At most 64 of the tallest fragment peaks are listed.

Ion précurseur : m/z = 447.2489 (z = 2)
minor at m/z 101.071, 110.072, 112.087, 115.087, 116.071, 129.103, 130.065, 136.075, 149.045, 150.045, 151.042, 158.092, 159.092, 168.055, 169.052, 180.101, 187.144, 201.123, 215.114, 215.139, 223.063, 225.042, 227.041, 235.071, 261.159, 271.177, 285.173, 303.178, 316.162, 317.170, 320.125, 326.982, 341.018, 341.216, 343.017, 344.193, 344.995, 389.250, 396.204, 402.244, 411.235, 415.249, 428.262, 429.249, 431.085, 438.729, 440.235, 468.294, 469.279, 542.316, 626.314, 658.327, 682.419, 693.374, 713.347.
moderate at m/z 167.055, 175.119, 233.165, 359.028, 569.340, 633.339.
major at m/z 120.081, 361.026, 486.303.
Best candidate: FLM[+15.9949]PTIR, 0.98
Modified residues: oxidation on M3
Share of listed intensity explained: 36%
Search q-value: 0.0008
Peak identities:
175.12 → y1
389.25 → y3
486.30 → y4
633.34 → y5
317.17 → y5++
261.16 → b2
158.09 → y1-NH3
271.18 → y2-NH3
468.29 → y4-H2O
469.28 → y4-NH3
569.34 → y5-CH4SO
285.17 → y5-CH4SO++
682.42 → y6-CH4SO
233.17 → a2
415.25 → precursor-CH4SO++
112.09 → R-NH3 immonium
120.08 → F immonium

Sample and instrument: The enzyme used for digestion was trypsin. Note that the data were acquired on Q Exactive HF with HCD fragmentation.